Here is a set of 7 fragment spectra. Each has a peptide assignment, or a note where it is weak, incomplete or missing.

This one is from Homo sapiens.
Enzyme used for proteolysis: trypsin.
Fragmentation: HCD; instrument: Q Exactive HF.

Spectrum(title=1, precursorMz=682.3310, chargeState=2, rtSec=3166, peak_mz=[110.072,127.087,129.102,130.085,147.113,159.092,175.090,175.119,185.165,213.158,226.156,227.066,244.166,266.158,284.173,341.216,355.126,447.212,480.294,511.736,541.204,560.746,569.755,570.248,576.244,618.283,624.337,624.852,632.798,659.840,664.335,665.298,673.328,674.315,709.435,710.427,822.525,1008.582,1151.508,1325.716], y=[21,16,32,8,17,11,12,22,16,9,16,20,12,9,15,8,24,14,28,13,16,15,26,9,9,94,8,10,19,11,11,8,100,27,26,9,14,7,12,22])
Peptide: VLEEANQAINPK + a calcium ion in place of two protons (+37.947 Da) (site open)
Estimated confidence: toss-up
Assigned peaks: 673.328: prec-H2O²⁺, 129.102: y1-H2O, 632.798: y11²⁺, 147.113: y1, 185.165: a2, 226.156: y2-H2O, 511.736: y9²⁺, 244.166: y2, 1151.508: y10, 213.158: b2, 576.244: y10²⁺, 130.085: y1-NH3

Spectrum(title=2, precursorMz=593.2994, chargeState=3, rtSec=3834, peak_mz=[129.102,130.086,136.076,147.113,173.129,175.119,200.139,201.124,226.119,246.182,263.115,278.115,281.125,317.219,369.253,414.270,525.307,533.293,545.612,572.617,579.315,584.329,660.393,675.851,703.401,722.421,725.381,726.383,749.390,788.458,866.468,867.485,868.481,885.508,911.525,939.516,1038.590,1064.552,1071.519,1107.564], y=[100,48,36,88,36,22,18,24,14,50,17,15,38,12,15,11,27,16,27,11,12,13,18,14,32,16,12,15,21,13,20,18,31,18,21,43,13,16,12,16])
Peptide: [Carbamyl]-THFNKGPSYGLSAEVK
Estimated confidence: long shot
Assigned peaks: 129.102: y1-H2O, 147.113: y1, 246.182: y2, 130.086: y1-NH3, 136.076: imm(Y), 703.401: y7, 866.468: y8, 263.115: b4-H2O²⁺, 1107.564: y11, 533.293: y5

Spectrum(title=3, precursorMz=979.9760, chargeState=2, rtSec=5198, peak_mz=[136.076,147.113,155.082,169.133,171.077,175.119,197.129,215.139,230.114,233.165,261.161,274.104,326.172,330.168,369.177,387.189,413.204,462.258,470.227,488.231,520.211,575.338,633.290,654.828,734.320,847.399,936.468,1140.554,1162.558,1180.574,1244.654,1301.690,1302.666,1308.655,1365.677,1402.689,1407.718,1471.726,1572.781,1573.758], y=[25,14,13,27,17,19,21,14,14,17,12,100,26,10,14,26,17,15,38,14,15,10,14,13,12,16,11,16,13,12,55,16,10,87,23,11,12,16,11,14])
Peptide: [Carbamidomethyl]-TDITYPAGFM[Oxidation]DVISIDK
Estimated confidence: likely
Assigned peaks: 274.104: b2, 1308.655: y12, 1244.654: y12-CH4SO, 470.227: b4-H2O, 387.189: b3, 136.076: imm(Y), 197.129: internal IT-H2O, 1140.554: y10, 1471.726: y13, 462.258: y4, 147.113: y1, 215.139: internal IT, 369.177: b3-H2O, 488.231: b4, 633.290: b5-H2O, 654.828: y12²⁺, 1407.718: y13-CH4SO, 936.468: y8, 1572.781: y14, 575.338: y5, 330.168: internal DIT

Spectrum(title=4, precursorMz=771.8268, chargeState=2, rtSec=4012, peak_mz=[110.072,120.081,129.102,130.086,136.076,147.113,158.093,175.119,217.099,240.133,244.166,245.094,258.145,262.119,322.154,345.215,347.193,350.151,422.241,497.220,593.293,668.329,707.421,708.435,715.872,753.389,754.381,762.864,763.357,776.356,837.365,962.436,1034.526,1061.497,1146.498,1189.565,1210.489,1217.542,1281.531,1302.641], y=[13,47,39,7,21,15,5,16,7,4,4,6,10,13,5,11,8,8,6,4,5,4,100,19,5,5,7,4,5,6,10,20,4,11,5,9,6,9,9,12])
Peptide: FNAD[Dehydrated]EFEDM[Oxidation]VAEK
Estimated confidence: toss-up
Not ruled out: FNADE[Dehydrated]FEDM[Oxidation]VAEK [long shot]
The site of the modification is ambiguous.
Species: Homo sapiens
Assigned peaks, assuming the first: 120.081: imm(F), 129.102: y1-H2O, 147.113: y1, 262.119: b2, 258.145: y2-H2O, 837.365: y7, 1281.531: y11, 347.193: y3, 130.086: y1-NH3, 1210.489: y10, 245.094: b2-NH3, 1146.498: y10-CH4SO, 593.293: y5

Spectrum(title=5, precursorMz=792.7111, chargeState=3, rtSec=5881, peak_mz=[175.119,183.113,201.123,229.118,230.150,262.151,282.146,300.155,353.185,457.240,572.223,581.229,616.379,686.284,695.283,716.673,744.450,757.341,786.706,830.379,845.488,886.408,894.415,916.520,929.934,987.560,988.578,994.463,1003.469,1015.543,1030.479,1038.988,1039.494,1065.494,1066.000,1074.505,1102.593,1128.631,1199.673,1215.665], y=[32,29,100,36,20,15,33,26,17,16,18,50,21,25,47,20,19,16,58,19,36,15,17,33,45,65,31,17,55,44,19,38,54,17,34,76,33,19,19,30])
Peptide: EVAAFAQFGSDLDAATQQLLSR with a calcium ion in place of two protons (+37.947 Da); the site is not settled
Estimated confidence: very likely
Species: Homo sapiens
Assigned peaks: 201.123: a2, 1074.505: y20²⁺, 987.560: y9, 786.706: prec-H2O³⁺, 1003.469: y18²⁺, 1039.494: y19²⁺ 13C, 929.934: y17²⁺, 1038.988: y19²⁺, 229.118: b2, 845.488: y7, 1066.000: y20-NH3²⁺, 916.520: y8, 1102.593: y10, 282.146: b3-H2O, 175.119: y1, 1215.665: y11, 300.155: b3, 616.379: y5, 716.673: y20³⁺, 830.379: y15²⁺, 1030.479: y19-NH3²⁺, 994.463: y18-H2O²⁺, 353.185: b4-H2O, 894.415: y16²⁺, 1065.494: y20-H2O²⁺, 262.151: y2

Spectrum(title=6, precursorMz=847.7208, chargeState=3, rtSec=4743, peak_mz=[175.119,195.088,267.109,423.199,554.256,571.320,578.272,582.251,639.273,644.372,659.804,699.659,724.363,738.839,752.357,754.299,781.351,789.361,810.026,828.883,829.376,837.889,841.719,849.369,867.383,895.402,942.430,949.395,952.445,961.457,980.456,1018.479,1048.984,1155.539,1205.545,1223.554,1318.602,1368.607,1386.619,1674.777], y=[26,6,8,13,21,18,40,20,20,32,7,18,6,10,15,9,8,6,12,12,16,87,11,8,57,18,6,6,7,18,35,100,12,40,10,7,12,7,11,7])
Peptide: ISDEHGIDPTGTYHGDSDLQLDR
Estimated confidence: near certain
Error: -0.4 ppm | Cleavages seen: 14 of 22 | Species: Homo sapiens | Order taken from the database: S2-E4, G11-T12, D16-D18, L19-D22
Assigned peaks: 1018.479: y9, 837.889: y15²⁺, 867.383: b8, 1155.539: y10, 578.272: y10²⁺, 980.456: y18²⁺, 644.372: y5, 175.119: y1, 554.256: a5, 582.251: b5, 639.273: b6, 961.457: y8, 895.402: y16²⁺, 829.376: y15-NH3²⁺, 752.357: b7, 423.199: internal HGID, 828.883: y15-H2O²⁺, 1318.602: y11, 1048.984: y19²⁺, 810.026: y22³⁺, 841.719: prec-H2O³⁺, 1386.619: b13, 738.839: y13²⁺, 1205.545: b12-H2O, 849.369: b8-H2O, 267.109: internal EH, 1368.607: b13-H2O, 1674.777: y15, 1223.554: b12, 659.804: y11²⁺, 195.088: internal HG, 949.395: b18²⁺, 789.361: y14²⁺, 724.363: a7

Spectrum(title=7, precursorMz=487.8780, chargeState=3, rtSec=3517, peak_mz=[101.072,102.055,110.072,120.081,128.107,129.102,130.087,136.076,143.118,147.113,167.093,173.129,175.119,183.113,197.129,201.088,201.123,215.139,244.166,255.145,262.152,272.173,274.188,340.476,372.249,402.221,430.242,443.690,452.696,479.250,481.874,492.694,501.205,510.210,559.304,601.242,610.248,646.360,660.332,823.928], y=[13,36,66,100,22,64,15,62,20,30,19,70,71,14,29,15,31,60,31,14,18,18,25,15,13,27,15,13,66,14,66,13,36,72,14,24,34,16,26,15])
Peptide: ELAEDGYSGVEVR plus a calcium ion in place of two protons (+37.947 Da), site not determined
Estimated confidence: toss-up
Assigned peaks: 510.210: y9²⁺, 175.119: y1, 481.874: prec-H2O³⁺, 136.076: imm(Y), 215.139: a2, 501.205: y9-H2O²⁺, 102.055: a1, 610.248: y11²⁺, 274.188: y2, 601.242: y11-H2O²⁺, 646.360: y6